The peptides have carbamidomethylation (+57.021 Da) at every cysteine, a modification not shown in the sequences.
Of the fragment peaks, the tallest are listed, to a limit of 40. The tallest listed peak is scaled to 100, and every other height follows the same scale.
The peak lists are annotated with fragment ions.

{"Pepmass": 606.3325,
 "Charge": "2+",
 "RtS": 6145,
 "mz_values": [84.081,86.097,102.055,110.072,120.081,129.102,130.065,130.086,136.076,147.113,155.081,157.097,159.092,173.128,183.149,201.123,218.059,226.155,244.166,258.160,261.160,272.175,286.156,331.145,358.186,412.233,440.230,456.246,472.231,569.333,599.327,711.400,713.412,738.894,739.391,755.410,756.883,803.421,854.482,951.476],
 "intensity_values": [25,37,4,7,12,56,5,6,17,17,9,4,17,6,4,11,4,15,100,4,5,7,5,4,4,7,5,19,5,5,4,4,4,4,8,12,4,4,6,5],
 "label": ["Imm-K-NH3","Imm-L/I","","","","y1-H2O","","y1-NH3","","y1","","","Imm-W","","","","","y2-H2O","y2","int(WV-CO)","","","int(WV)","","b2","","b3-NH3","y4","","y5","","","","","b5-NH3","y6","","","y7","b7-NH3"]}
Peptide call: (carb)-KWVWIPDPK (prob. 0.80); or something else (prob. 0.20)
Observed mass: 1210.650 Da

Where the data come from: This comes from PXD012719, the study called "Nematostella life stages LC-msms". Species of origin: Nematostella vectensis. The digest was prepared with trypsin. The fragmentation method was HCD, and the measurements were made on Q Exactive.